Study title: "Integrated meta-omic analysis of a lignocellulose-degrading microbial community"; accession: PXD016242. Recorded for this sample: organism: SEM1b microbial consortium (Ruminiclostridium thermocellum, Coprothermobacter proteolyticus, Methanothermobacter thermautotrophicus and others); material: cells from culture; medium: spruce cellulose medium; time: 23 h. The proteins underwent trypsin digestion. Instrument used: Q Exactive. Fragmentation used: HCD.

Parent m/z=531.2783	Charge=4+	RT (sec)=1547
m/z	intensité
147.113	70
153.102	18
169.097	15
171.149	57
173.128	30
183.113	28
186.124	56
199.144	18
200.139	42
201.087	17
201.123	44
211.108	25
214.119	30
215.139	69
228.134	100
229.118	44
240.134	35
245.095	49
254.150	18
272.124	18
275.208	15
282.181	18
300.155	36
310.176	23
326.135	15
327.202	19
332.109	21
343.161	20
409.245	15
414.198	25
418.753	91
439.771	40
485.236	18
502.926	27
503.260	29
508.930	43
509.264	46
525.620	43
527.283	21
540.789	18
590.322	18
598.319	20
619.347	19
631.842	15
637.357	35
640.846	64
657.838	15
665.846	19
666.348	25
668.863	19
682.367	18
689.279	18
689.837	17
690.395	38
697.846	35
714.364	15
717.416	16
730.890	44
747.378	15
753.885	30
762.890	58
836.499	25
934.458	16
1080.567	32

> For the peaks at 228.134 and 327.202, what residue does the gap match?
The distance between the peaks is 99.068, which fits the residue mass of valine (V), 99.068.

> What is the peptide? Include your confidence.
  INVEAAPM[Oxidation]TVEDYRELKK: 99%

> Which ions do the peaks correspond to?
228.134  b2
418.753  y6^2
147.113  y1
640.846  y10^2
762.890  y12^2
509.264  y12^3 iso1
730.890  y12-CH4SO^2
508.930  y12^3
200.139  a2
300.155  internal VEA
240.134  internal AAP
1080.567  y8
753.885  y12-H2O^2
211.108  b2-NH3
836.499  y6
414.198  internal NVEA
310.176  b3-NH3
527.283  b5
343.161  internal NVE
598.319  b6
327.202  b3
682.367  y11-CH4SO^2
689.279  internal PM[Oxidation]TVED
590.322  y9^2
272.124  internal EAA
540.789  y8^2
714.364  y11^2
631.842  y10-H2O^2
275.208  y2